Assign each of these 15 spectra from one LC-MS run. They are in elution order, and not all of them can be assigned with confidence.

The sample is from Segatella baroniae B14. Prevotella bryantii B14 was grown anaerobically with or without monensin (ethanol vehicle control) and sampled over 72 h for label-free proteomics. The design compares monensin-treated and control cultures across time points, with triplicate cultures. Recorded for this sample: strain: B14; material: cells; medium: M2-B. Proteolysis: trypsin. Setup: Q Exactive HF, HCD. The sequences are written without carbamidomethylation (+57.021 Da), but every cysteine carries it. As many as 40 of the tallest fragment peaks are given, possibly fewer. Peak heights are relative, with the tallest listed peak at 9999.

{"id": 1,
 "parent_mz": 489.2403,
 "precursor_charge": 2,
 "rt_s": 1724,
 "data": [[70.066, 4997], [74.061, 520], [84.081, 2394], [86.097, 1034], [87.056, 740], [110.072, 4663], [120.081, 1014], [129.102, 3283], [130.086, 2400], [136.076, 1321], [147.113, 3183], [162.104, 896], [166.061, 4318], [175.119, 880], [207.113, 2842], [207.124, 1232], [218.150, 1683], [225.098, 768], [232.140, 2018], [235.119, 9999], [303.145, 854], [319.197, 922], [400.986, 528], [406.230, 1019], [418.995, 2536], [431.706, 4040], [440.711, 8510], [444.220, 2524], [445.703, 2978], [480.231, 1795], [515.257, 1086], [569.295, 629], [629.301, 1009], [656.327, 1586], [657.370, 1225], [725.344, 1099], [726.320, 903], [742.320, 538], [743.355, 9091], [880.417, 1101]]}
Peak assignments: b2 at 235.119, y7 at 743.355, y8(2+) at 440.711, immonium P at 70.066, immonium H at 110.072, y8-18(2+) at 431.706, y1-18 at 129.102, y1 at 147.113, y1-17 at 130.086, immonium K-17 at 84.081, prec-18(2+) at 480.231, y2 at 218.150, y6 at 656.327, immonium Y at 136.076, a2 at 207.124, y8 at 880.417, y7-18 at 725.344, y4 at 406.230, y3 at 319.197, int. HS at 225.098, y5 at 569.295, b7-18 at 742.320, immonium T at 74.061
ID: PHSSYSTAK (0.99)
Modified residues: none
Chemical formula: C42H64N12O15
Matched intensity: 71%
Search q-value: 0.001

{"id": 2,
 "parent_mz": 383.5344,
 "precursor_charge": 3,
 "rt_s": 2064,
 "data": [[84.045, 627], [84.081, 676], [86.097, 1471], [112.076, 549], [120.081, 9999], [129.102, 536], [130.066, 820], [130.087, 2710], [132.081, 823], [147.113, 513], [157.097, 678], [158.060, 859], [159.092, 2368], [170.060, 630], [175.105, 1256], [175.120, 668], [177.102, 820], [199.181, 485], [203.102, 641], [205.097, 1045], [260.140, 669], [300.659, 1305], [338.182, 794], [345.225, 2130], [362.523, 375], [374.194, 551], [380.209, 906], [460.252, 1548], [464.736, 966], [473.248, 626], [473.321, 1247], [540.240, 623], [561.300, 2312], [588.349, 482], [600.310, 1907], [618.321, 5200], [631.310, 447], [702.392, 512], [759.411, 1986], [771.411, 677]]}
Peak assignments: y1-17 at 130.087, immonium W at 159.092, y7 at 759.411, immonium L/I at 86.097, a2 at 175.105, y4 at 473.321, y8-17(2+) at 464.736, y7(2+) at 380.209, immonium K-17 at 84.081, b2 at 203.102, y8(2+) at 473.248, y1-18 at 129.102, y1 at 147.113, y6 at 702.392, y5 at 588.349
ID: TTWGNDGIRK isolated at M+1 (0.99)
Modified residues: none
Chemical formula: C49H78N16O16
Matched intensity: 32%
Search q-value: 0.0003

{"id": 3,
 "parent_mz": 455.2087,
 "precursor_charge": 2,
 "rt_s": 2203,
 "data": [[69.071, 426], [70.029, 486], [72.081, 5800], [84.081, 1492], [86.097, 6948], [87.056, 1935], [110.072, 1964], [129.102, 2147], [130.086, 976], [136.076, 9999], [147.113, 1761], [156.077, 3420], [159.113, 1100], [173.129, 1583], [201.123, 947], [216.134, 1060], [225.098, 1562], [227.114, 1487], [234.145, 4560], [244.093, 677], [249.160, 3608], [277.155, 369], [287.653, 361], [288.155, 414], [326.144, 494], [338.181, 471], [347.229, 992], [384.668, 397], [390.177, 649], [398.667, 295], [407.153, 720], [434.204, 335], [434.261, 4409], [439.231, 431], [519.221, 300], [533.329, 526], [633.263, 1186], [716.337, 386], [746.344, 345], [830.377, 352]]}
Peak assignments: immonium Y at 136.076, immonium L/I at 86.097, a2 at 249.160, y1 at 156.077, immonium H at 110.072, immonium N at 87.056, y2 at 227.114, y5 at 633.263, int. NEY at 407.153, int. NE at 244.093, y3 at 390.177, b2 at 277.155, y6 at 746.344, y4 at 519.221
ID: YLNEYAH (0.90)
Modified residues: none
Chemical formula: C42H56N10O13
Matched intensity: 50%
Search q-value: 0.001

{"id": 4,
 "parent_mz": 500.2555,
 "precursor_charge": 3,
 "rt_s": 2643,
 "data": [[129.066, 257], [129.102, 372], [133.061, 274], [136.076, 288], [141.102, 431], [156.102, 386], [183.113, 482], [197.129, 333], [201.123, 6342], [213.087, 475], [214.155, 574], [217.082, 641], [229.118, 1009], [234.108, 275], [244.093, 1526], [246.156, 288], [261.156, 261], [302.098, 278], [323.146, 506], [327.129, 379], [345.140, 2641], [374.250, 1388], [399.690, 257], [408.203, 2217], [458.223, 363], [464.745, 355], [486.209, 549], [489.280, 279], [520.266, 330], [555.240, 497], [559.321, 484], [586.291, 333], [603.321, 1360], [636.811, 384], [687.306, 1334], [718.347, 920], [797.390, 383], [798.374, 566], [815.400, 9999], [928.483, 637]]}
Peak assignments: b4 at 486.209, b3 at 323.146, y5 at 559.321, y1-18 at 129.102, immonium Y at 136.076, y2 at 261.156
ID: GHQYPDQINALNK isolated at M+1 (0.65); alternatively other (0.35)

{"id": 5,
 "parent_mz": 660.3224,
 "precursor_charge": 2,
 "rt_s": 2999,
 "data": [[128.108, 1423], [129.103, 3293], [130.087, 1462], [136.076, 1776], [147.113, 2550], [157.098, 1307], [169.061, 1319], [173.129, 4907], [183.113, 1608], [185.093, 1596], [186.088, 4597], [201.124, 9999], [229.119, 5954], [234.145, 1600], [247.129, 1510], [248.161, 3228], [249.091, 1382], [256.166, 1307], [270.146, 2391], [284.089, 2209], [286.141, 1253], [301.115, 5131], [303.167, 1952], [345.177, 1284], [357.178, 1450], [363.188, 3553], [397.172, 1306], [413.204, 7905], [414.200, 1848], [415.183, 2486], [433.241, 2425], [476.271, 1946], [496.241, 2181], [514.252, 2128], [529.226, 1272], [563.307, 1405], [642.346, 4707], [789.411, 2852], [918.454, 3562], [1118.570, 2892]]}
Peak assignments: y3 at 363.188, y1-18 at 129.103, y1 at 147.113, y2 at 234.145, y1-17 at 130.087, b2-18 at 169.061, y3-18 at 345.177, b3 at 286.141
ID: EGVKNAIEDESK isolated at M+1 (0.25); alternatively M[Oxidation]TTWAHELSVK isolated at M+1 (0.05); alternatively other (0.70)

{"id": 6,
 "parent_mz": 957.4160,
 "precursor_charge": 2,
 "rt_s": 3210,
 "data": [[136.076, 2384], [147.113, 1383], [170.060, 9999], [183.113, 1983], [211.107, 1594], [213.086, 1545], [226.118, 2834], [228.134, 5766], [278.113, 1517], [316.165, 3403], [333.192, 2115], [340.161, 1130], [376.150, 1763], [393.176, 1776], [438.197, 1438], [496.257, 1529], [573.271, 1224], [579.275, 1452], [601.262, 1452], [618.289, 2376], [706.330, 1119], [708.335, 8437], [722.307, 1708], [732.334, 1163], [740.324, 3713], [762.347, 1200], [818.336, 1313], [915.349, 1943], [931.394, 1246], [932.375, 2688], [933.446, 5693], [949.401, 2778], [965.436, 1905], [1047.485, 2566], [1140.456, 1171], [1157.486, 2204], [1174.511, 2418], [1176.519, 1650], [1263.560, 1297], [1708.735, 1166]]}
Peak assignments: none
ID: unknown

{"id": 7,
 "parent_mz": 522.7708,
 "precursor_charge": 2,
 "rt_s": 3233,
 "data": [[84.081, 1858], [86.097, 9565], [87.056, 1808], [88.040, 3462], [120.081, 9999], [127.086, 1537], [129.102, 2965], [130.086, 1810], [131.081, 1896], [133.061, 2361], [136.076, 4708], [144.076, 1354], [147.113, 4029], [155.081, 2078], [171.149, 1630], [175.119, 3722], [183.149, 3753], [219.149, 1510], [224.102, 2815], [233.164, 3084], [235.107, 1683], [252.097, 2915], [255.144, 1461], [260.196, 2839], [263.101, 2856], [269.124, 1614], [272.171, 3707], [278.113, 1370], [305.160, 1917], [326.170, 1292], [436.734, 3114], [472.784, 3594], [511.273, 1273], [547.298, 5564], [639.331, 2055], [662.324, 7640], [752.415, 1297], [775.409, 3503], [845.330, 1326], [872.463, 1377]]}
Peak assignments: immonium F at 120.081, immonium L/I at 86.097, y5 at 662.324, y4 at 547.298, y1 at 175.119, y2 at 272.171, y6 at 775.409, immonium D at 88.040, y7(2+) at 436.734, b3-17 at 252.097, int. DF at 263.101, int. GP at 155.081, a1 at 87.056, int. DF-28 at 235.107, b3 at 269.124, int. GP-28 at 127.086, y2-17 at 255.144, y7 at 872.463, a2 at 144.076, int. PLD at 326.170
ID: NGPLDFQPR isolated at M+1 (0.99)
Modified residues: none
Chemical formula: C46H70N14O14
Matched intensity: 59%
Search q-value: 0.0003

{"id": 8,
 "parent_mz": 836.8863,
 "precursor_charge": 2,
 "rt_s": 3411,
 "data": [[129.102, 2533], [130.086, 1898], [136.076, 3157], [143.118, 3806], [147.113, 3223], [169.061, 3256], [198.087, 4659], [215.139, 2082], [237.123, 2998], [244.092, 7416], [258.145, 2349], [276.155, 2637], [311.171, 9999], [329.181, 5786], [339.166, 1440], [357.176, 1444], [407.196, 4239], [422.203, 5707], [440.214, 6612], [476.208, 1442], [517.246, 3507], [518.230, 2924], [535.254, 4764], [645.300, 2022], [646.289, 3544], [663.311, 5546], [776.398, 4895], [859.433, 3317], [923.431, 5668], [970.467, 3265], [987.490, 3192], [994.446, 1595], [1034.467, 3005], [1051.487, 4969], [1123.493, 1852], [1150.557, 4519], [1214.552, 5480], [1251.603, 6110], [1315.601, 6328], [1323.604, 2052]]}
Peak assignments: b3 at 244.092, b5-18 at 440.214, y10 at 1315.601, y10-64 at 1251.603, a4 at 329.181, y7 at 923.431, y5 at 663.311, y9 at 1214.552, y8 at 1051.487, y6 at 776.398, y4 at 535.254, y9-64 at 1150.557, y3 at 407.196, y5-17 at 646.289, y4-18 at 517.246, y7-64 at 859.433, b2-18 at 169.061, y1 at 147.113, y8-64 at 987.490, immonium Y at 136.076, y8-17 at 1034.467, y4-17 at 518.230, y2 at 276.155, y1-18 at 129.102, y2-18 at 258.145, int. IT at 215.139, y5-18 at 645.300, y1-17 at 130.086, b4 at 357.176, b4-18 at 339.166
ID: EGGITYQM[Oxidation]IQQMEK isolated at M+1 (0.99)
Modified residues: oxidation on M8
Chemical formula: C70H114N18O25S2
Matched intensity: 76%
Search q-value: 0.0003

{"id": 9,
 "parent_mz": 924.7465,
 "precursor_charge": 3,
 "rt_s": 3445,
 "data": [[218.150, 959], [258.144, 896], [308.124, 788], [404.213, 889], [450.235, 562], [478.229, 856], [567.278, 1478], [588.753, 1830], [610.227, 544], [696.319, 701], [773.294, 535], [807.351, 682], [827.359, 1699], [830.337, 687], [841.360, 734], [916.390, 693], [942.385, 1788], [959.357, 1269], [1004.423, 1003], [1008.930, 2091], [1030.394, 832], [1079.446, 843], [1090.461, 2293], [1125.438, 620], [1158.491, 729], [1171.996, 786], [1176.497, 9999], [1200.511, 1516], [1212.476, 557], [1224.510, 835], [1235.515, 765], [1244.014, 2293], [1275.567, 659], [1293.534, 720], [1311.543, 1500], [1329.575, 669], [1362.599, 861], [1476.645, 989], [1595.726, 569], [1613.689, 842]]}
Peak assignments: y10 at 1176.497, y19(2+) at 1090.461, y22(2+) at 1244.014, y18(2+) at 1008.930, y10(2+) at 588.753, y8 at 942.385, y7 at 827.359, y21(2+) at 1200.511, y5 at 567.278, y13 at 1476.645, y2 at 218.150, int. GIS at 258.144, y4 at 404.213, y12 at 1362.599, y9 at 1079.446, y14 at 1613.689, int. SGY at 308.124, y20(2+) at 1171.996, y22-17(2+) at 1235.515, y10-18 at 1158.491, y6 at 696.319, y16(2+) at 916.390, y14(2+) at 807.351, y11 at 1275.567, int. PHDME at 610.227, int. PHDMEY at 773.294
ID: LGISGYYGQSMHNSVPHDMEYGEAK isolated at M+2 (0.99)
Modified residues: none
Chemical formula: C120H176N32O40S2
Matched intensity: 77%
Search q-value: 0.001

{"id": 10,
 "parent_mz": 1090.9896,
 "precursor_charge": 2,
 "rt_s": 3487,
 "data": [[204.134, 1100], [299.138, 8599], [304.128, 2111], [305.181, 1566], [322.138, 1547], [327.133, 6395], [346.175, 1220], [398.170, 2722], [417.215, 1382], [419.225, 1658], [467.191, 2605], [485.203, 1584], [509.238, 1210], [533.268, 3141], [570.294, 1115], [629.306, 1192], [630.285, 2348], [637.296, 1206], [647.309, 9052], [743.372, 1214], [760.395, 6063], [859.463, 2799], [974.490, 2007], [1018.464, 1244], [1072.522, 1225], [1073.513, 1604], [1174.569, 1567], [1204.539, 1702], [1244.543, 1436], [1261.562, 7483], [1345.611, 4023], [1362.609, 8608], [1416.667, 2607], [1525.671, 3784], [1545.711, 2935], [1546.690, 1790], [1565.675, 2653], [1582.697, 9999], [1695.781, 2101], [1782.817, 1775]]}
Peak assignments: y15 at 1582.697, y6 at 647.309, y13 at 1362.609, a2 at 299.138, y12 at 1261.562, b2 at 327.133, y7 at 760.395, y14 at 1525.671, y5 at 533.268, y8 at 859.463, b3 at 398.170, y15-17 at 1565.675, b4-18 at 467.191, y6-17 at 630.285, int. YAS-18 at 304.128, y16 at 1695.781, y9 at 974.490, y17 at 1782.817, y11 at 1204.539, y4 at 419.225, b4 at 485.203, y3 at 305.181, int. YAS at 322.138, y12-17 at 1244.543, y7-17 at 743.372, b6-18 at 637.296, y6-18 at 629.306, y2 at 204.134
ID: YYASLGYTGDDDVINNNTGK isolated at M+1 (0.99)
Modified residues: none
Chemical formula: C94H138N24O36
Matched intensity: 82%
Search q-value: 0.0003

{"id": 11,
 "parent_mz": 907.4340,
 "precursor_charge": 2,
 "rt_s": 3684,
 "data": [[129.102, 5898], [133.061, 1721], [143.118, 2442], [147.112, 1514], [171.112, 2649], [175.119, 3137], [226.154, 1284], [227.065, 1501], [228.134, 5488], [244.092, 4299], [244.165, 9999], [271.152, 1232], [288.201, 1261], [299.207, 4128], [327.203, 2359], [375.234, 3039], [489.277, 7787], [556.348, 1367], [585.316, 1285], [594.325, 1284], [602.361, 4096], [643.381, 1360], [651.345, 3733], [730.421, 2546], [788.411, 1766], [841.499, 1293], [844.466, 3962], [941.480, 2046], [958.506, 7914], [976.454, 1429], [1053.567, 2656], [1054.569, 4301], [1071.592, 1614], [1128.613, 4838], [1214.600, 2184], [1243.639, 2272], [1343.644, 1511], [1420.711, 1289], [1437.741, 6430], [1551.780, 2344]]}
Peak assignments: y9+i at 1054.569, y1 at 175.119, y9 at 1053.567, y7 at 841.499
ID: GPWEECPDNPILTQR isolated at M+2 (0.25); alternatively GPWEECPDN[Deamidated]PILTQR isolated at M+1 (0.10); alternatively other (0.65)

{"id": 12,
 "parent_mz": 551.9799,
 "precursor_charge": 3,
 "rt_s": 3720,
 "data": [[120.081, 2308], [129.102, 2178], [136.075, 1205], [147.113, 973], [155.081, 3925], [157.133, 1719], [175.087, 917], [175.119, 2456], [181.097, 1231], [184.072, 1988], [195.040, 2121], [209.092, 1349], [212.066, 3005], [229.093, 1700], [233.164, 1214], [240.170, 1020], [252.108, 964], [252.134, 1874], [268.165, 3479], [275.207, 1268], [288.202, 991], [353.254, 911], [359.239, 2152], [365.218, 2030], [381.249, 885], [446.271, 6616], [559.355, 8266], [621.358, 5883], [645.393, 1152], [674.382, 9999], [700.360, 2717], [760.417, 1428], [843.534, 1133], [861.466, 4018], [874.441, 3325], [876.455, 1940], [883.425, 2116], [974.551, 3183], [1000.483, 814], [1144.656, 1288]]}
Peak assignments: y11(2+) at 621.358, y7 at 861.466, int. LPG at 268.165, y8 at 974.551, y1-18 at 129.102, y6 at 760.417, b2-18 at 209.092, y10 at 1144.656, y2 at 275.207, y5 at 645.393, y1 at 147.113, int. LPGI at 381.249
ID: EPALPGILTDEQIKK isolated at M+2 (0.99)
Modified residues: none
Chemical formula: C74H126N18O24
Matched intensity: 28%
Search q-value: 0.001

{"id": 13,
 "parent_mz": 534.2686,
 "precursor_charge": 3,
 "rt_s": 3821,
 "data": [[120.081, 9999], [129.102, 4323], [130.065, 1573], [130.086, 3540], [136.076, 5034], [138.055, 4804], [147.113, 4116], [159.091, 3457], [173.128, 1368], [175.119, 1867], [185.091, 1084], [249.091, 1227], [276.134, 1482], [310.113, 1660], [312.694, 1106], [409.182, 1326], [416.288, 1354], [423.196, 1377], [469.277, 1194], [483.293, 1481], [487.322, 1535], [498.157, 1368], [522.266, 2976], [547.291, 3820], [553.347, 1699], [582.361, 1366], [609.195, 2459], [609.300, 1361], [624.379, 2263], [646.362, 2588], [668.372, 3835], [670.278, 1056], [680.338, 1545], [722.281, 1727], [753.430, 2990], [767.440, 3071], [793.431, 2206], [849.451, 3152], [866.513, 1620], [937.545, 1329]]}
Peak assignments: y1-18 at 129.102, y1 at 147.113, y1-17 at 130.086, immonium W at 159.091, y7 at 753.430, y6 at 624.379, y8 at 866.513, y5 at 487.322, y4 at 416.288, y9 at 937.545, a2 at 249.091, y9(2+) at 469.277, y6(2+) at 312.694, b6-64 at 670.278
ID: M[Oxidation]EAEWAIEHAIGVK isolated at M+1 (0.50); alternatively MEAEW[Oxidation]AIEHAIGVK isolated at M+1 (0.45)

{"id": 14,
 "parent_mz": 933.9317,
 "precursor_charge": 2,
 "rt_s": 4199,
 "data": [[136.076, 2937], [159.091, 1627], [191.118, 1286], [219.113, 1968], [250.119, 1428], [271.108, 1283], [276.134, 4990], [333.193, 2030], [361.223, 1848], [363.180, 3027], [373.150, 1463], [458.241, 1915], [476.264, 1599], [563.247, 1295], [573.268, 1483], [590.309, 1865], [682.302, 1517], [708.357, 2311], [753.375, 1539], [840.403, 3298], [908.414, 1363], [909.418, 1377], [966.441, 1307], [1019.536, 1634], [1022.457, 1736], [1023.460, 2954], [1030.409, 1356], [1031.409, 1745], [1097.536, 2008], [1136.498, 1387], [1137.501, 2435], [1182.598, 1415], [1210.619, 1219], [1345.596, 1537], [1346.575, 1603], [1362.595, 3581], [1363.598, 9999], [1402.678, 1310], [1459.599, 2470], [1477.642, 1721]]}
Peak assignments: y12+i at 1363.598, b3 at 276.134, y12 at 1362.595, y9+i at 1023.460, y13-17 at 1459.599, y10+i at 1137.501, y2 at 333.193, b2 at 219.113, y9 at 1022.457, immonium W at 159.091, y10 at 1136.498, y7+i at 909.418, y7 at 908.414, y4 at 563.247, a2 at 191.118
ID: FAGLNPENGGPTFDDWK isolated at M+2 (0.95)
Modified residues: none
Chemical formula: C85H117N21O27
Matched intensity: 48%
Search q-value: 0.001

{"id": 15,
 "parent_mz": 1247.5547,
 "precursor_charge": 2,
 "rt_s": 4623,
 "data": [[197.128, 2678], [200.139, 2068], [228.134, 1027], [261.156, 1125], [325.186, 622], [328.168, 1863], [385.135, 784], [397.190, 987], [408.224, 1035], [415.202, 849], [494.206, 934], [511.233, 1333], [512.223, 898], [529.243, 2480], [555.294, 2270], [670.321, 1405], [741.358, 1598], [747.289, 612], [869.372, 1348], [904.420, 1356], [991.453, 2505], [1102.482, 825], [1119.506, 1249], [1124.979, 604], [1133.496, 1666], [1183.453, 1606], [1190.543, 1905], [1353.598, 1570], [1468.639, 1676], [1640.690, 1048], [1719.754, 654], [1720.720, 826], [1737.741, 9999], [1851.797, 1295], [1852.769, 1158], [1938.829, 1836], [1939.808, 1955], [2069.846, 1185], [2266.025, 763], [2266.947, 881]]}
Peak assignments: y15 at 1737.741, int. PV at 197.128, y8 at 991.453, int. PVMSN at 529.243, b5 at 555.294, a2 at 200.139, y10 at 1190.543, int. PVM at 328.168, b18 at 1938.829, y12 at 1468.639, y20(2+) at 1133.496, y6 at 741.358, y11 at 1353.598, y5 at 670.321, y7 at 904.420, y15(2+) at 869.372, y16 at 1851.797, y9 at 1119.506, y18 at 2069.846, y2 at 261.156, y14 at 1640.690, y3 at 408.224, b2 at 228.134, int. PVMS at 415.202, y15-17 at 1720.720, y9-17 at 1102.482, int. PGDD at 385.135, b3 at 325.186, y20-17(2+) at 1124.979
ID: NIPVMSNPGDDYAQSYADFFNK isolated at M+1 (0.98)
Modified residues: none
Chemical formula: C111H157N27O37S
Matched intensity: 81%
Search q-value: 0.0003